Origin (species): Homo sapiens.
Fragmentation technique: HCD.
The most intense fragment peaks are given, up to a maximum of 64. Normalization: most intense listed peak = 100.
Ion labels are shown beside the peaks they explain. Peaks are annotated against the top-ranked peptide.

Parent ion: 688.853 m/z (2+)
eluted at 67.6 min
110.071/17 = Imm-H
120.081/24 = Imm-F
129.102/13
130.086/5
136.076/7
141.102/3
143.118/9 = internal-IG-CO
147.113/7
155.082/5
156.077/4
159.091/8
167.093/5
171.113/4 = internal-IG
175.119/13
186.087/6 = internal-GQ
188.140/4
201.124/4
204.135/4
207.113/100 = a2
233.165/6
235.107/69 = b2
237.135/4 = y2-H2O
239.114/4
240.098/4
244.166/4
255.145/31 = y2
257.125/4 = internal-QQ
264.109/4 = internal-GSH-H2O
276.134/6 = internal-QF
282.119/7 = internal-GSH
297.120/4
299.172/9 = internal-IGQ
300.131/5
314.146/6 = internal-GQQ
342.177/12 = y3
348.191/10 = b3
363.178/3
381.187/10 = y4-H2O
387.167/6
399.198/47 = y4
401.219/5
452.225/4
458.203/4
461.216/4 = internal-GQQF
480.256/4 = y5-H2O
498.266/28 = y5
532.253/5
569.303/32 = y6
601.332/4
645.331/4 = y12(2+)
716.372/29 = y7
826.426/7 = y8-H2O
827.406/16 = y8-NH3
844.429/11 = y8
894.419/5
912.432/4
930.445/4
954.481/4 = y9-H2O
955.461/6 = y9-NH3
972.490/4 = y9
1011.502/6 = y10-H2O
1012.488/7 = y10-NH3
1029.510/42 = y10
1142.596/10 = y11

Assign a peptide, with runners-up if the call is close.
SFIGQQFAVGSHV
Est. probability: 99%

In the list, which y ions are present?
y2, y3, y4, y5, y6, y7, y8, y9, y10, y11 and y12.

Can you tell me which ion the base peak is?
m/z 207.113 is identified as a2, representing the first 2 residues (SF), charge 1+, minus CO.